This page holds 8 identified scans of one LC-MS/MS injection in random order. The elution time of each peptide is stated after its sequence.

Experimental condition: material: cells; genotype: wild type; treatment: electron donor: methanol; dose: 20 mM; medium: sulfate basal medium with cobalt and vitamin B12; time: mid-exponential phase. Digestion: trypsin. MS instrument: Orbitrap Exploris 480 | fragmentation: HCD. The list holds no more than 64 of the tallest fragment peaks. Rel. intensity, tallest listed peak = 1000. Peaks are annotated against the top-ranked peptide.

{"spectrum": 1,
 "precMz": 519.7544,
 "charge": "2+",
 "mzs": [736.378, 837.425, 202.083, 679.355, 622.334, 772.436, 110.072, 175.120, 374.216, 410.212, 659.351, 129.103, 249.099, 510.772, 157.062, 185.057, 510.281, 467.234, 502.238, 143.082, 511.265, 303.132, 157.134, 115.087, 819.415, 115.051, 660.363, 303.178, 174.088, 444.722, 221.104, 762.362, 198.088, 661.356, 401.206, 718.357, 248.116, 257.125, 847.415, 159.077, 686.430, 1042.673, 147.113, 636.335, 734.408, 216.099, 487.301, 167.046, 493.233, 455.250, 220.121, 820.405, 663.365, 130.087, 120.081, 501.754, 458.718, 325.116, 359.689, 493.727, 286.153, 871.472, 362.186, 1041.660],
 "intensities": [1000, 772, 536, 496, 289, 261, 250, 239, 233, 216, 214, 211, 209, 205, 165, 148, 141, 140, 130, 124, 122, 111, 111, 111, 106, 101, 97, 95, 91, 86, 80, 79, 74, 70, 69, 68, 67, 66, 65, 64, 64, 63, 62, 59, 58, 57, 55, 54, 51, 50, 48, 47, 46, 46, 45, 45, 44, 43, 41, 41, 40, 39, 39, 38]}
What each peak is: {"115.051": "int(GG)", "120.081": "imm(F)", "159.077": "int(TG)", "174.088": "a2", "175.120": "y1", "185.057": "b2-NH3", "198.088": "int(NT-H2O)", "202.083": "b2", "216.099": "int(NT)", "286.153": "y2-NH3", "303.132": "b3", "303.178": "y2", "359.689": "y7-H2O^2+", "374.216": "y3", "410.212": "y8-H2O^2+", "467.234": "y9-H2O^2+", "622.334": "y5", "679.355": "y6", "736.378": "y7", "819.415": "y8-H2O", "820.405": "y8-NH3", "837.425": "y8"}
Candidate: SNTGGTFAQR (0.99)
Elution time: 11.4 minutes

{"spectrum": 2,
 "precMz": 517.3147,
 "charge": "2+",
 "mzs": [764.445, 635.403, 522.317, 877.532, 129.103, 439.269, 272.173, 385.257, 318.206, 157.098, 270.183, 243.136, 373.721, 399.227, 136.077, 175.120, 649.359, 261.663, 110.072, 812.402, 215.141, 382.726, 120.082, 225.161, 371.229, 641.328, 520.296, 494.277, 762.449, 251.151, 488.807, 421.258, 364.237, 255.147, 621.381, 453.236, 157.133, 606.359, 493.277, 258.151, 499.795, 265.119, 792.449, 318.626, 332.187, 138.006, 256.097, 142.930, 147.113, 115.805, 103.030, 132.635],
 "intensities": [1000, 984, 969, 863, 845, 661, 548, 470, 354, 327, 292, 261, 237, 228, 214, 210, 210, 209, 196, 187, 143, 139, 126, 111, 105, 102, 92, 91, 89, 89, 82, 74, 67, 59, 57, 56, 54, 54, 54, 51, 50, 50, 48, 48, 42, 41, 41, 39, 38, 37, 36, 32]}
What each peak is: {"110.072": "imm(H)", "129.103": "a2", "157.098": "b2", "175.120": "y1", "215.141": "int(LE-CO)", "243.136": "int(LE)", "251.151": "int(LH)", "255.147": "y2-NH3", "261.663": "y4^2+", "270.183": "b3", "272.173": "y2", "318.206": "y5^2+", "364.237": "int(LHL)", "371.229": "a4", "373.721": "y6-H2O^2+", "382.726": "y6^2+", "385.257": "y3", "399.227": "b4", "439.269": "y7^2+", "488.807": "y8^2+", "493.277": "int(LELH)", "522.317": "y4", "635.403": "y5", "762.449": "b7", "764.445": "y6", "877.532": "y7"}
Candidate: GVLELHLPR (0.99)
Elution time: 29.9 minutes

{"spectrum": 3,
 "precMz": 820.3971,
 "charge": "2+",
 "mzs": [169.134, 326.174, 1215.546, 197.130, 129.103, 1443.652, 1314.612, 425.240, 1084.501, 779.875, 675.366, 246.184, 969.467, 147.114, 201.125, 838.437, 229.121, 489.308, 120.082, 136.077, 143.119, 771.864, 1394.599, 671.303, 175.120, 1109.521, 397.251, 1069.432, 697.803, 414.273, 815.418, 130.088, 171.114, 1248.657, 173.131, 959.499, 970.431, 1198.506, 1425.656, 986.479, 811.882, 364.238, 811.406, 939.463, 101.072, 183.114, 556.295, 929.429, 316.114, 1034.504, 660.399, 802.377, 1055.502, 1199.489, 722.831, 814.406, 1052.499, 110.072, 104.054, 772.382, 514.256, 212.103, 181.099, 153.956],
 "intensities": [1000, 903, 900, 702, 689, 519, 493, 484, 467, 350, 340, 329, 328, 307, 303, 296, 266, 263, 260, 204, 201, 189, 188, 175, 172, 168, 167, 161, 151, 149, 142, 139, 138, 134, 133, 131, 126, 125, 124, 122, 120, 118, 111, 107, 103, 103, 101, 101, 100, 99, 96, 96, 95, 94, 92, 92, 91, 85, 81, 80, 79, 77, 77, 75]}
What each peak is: {"104.054": "imm(M)", "129.103": "y1-H2O", "130.088": "y1-NH3", "136.077": "imm(Y)", "147.114": "y1", "169.134": "a2", "197.130": "b2", "201.125": "int(VE-CO)", "229.121": "int(VE)", "246.184": "y2", "326.174": "b3", "425.240": "b4", "489.308": "y4", "671.303": "b6", "675.366": "y6", "697.803": "b12^2+", "771.864": "y13^2+", "811.882": "parent-NH3^2+", "838.437": "y7", "969.467": "y8", "1084.501": "y9", "1198.506": "y10-NH3", "1215.546": "y10", "1314.612": "y11", "1394.599": "b12", "1425.656": "y12-H2O", "1443.652": "y12"}
Candidate: PVEVMDMYGEKDVK (0.99)
Elution time: 35.0 minutes

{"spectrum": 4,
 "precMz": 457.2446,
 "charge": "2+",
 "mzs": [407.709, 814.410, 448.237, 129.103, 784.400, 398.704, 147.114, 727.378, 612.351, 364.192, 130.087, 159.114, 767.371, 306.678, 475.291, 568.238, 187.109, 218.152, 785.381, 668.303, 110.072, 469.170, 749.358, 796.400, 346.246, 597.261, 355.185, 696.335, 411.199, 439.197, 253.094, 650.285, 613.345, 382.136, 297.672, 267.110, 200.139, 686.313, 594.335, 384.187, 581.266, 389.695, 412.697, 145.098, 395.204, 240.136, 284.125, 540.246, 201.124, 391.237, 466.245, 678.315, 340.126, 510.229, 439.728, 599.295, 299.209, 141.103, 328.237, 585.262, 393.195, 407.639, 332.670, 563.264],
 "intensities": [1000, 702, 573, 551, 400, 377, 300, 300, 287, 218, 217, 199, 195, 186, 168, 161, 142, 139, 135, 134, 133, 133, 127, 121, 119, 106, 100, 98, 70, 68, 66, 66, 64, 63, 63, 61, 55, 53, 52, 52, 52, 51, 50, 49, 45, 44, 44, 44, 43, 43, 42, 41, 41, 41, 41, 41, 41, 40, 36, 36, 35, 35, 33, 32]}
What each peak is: {"110.072": "imm(H)", "129.103": "y1-H2O", "130.087": "y1-NH3", "147.114": "y1", "159.114": "a2", "187.109": "b2", "200.139": "y2-H2O", "201.124": "y2-NH3", "218.152": "y2", "253.094": "int(DH)", "267.110": "int(HE)", "284.125": "b3-H2O", "297.672": "y5-H2O^2+", "306.678": "y5^2+", "328.237": "y3-H2O", "340.126": "int(SDH)", "346.246": "y3", "355.185": "y6-H2O^2+", "364.192": "y6^2+", "382.136": "int(DHE)", "384.187": "b7^2+", "395.204": "int(HEK)", "398.704": "y7-H2O^2+", "407.709": "y7^2+", "411.199": "a4", "439.197": "b4", "448.237": "parent-H2O^2+", "466.245": "int(HEKA)", "469.170": "int(SDHE)", "475.291": "y4", "540.246": "a5", "568.238": "b5", "594.335": "y5-H2O", "612.351": "y5", "696.335": "b6", "727.378": "y6", "749.358": "b7-H2O", "767.371": "b7", "796.400": "y7-H2O", "814.410": "y7"}
Candidate: VSDHEKAK (0.99)
Elution time: 8.8 minutes

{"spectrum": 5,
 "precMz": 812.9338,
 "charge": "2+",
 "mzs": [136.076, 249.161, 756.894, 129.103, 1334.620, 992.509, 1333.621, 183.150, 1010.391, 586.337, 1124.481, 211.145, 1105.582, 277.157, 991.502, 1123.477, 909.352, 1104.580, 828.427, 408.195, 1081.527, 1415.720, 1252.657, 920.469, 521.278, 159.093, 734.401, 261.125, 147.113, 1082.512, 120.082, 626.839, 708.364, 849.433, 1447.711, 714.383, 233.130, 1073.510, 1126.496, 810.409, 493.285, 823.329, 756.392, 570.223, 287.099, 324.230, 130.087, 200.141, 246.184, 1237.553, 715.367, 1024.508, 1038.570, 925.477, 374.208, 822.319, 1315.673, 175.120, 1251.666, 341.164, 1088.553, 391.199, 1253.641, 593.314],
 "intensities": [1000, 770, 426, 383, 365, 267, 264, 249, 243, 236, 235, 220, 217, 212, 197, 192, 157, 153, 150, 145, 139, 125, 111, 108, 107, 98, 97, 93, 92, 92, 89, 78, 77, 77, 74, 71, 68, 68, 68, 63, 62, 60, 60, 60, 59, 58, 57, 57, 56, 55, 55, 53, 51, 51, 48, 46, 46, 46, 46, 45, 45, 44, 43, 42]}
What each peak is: {"120.082": "imm(F)", "136.076": "imm(Y)", "175.120": "y1", "183.150": "a2", "211.145": "b2", "374.208": "b3", "408.195": "int(PYF)", "493.285": "a4", "521.278": "b4", "734.401": "y7", "756.392": "y14^2+", "849.433": "y8", "920.469": "y9", "991.502": "y10", "1104.580": "y11", "1251.666": "y12"}
Candidate: IPYFIAADKGGMVSR (0.99)
Elution time: 43.7 minutes

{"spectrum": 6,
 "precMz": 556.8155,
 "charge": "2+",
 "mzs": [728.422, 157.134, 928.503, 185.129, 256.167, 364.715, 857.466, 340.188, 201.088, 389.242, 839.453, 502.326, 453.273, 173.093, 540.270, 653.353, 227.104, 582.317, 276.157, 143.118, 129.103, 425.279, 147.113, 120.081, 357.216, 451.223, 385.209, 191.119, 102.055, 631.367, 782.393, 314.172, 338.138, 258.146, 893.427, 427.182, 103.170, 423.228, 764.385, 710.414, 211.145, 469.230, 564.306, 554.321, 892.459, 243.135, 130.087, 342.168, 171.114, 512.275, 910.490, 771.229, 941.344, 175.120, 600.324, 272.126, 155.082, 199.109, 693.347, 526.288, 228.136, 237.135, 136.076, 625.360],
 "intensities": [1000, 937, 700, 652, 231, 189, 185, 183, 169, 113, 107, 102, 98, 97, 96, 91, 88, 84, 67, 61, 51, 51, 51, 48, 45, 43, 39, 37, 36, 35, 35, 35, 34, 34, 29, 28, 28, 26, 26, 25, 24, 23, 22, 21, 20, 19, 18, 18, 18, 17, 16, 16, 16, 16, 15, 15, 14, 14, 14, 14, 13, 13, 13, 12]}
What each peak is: {"102.055": "imm(E)", "129.103": "y1-H2O", "130.087": "y1-NH3", "147.113": "y1", "157.134": "a2", "173.093": "int(AE-CO)", "185.129": "b2", "199.109": "int(EP-CO)", "201.088": "int(AE)", "227.104": "int(EP)", "243.135": "int(EL)", "256.167": "b3", "258.146": "y2-H2O", "276.157": "y2", "314.172": "int(LAE)", "340.188": "int(PEL)", "357.216": "a4", "364.715": "y6^2+", "385.209": "b4", "389.242": "y3", "427.182": "int(AEPE)", "453.273": "int(PELI)", "469.230": "int(EPEL)", "502.326": "y4", "582.317": "int(PELIE)", "631.367": "y5", "710.414": "y6-H2O", "728.422": "y6", "839.453": "y7-H2O", "857.466": "y7", "910.490": "y8-H2O", "928.503": "y8"}
Candidate: ALAEPELIEK (0.99)
Elution time: 27.5 minutes

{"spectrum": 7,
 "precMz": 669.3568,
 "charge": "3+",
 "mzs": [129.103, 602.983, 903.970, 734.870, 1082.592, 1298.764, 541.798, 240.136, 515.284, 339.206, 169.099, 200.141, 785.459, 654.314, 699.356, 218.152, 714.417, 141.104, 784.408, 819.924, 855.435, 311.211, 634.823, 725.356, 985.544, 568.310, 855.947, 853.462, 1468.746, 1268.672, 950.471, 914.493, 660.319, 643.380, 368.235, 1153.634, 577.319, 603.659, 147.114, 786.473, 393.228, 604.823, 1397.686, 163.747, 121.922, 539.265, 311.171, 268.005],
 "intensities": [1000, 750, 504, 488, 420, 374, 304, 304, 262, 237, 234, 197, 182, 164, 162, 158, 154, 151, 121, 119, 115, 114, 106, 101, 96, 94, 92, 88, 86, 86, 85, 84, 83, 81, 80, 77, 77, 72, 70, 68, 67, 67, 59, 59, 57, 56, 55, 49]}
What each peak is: {"129.103": "y1-H2O", "141.104": "int(PA-CO)", "147.114": "y1", "169.099": "int(PA)", "200.141": "b2", "218.152": "y2", "240.136": "int(PAA)", "339.206": "int(PAAV)", "368.235": "b4", "393.228": "y8^2+", "515.284": "y5", "541.798": "y11^2+", "568.310": "y12-H2O^2+", "577.319": "y12^2+", "602.983": "y19^3+", "634.823": "y13^2+", "643.380": "y6", "699.356": "y14^2+", "714.417": "y7", "734.870": "y15^2+", "784.408": "y16^2+", "785.459": "y8", "819.924": "y17^2+", "853.462": "b9", "855.435": "y18^2+", "903.970": "y19^2+", "914.493": "y9", "985.544": "y10", "1082.592": "y11", "1153.634": "y12", "1268.672": "y13", "1397.686": "y14", "1468.746": "y15"}
Candidate: AKPAAVAEDAPAEAAKPAEAK (0.99)
Elution time: 17.0 minutes

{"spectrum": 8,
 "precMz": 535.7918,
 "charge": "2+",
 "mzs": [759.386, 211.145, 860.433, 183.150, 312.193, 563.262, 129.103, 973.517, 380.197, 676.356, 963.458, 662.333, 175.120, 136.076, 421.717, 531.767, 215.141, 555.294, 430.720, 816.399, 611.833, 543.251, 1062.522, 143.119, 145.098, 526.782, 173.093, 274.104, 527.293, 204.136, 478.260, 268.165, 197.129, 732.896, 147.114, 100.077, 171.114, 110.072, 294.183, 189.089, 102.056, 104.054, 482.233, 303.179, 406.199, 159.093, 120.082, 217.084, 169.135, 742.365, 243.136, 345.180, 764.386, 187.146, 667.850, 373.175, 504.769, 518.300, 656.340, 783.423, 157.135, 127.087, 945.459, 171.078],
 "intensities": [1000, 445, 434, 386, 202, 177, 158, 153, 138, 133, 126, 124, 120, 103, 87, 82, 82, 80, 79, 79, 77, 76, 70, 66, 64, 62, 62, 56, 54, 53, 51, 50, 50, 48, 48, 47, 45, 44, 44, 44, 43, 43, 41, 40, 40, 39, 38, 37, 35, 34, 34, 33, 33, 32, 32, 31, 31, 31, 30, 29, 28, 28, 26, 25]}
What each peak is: {"102.056": "imm(E)", "104.054": "imm(M)", "169.135": "int(PV-CO)", "175.120": "y1", "183.150": "a2", "187.146": "int(LT-CO)", "197.129": "int(PV)", "211.145": "b2", "215.141": "int(LT)", "294.183": "b3-H2O", "303.179": "y3", "312.193": "b3", "380.197": "y7^2+", "421.717": "y8-H2O^2+", "430.720": "y8^2+", "478.260": "y9-H2O^2+", "526.782": "parent-H2O^2+", "563.262": "y5", "662.333": "y6", "742.365": "y7-NH3", "759.386": "y7", "860.433": "y8", "973.517": "y9"}
Candidate: PLTPVMEAGR (0.99)
Elution time: 20.8 minutes